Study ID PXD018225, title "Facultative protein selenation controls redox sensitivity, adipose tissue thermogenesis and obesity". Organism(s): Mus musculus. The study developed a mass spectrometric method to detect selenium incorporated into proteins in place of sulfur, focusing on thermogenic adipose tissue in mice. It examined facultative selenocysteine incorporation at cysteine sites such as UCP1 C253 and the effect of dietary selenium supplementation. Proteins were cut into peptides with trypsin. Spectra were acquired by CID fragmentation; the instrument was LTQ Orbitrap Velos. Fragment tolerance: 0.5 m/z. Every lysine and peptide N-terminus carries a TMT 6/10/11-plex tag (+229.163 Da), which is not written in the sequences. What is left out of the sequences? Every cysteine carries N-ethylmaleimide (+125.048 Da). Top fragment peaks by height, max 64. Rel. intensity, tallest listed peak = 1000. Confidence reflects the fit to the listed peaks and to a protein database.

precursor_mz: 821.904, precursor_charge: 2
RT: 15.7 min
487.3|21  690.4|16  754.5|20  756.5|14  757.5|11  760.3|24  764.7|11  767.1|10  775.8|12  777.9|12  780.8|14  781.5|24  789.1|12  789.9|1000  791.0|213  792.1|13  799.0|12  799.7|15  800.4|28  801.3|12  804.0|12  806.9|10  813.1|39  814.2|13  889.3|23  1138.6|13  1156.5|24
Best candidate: QEGSEEGM[Oxidation]YVLR
Est. probability: 0.90
Mods: oxidation on M8; Bond coverage: 3 of 11; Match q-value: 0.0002; Protein: Tyrosine-protein kinase JAK1 (Jak1, P52332); Neutral mass: 1641.793 Da; Residues the ladder does not order: Q1-E2, G3-E5, G7-R12
Peak labels:
487.3|21 [b2]  690.4|16 [?]  754.5|20 [?]  756.5|14 [?]  757.5|11 [?]  760.3|24 [b5]  764.7|11 [?]  767.1|10 [?]  775.8|12 [?]  777.9|12 [?]  780.8|14 [?]  781.5|24 [?]  789.1|12 [?]  789.9|1000 [?]  791.0|213 [?]  792.1|13 [?]  799.0|12 [?]  799.7|15 [?]  800.4|28 [?]  801.3|12 [?]  804.0|12 [?]  806.9|10 [?]  813.1|39 [parent-H2O^2+]  814.2|13 [?]  889.3|23 [b6]  1138.6|13 [?]  1156.5|24 [y10]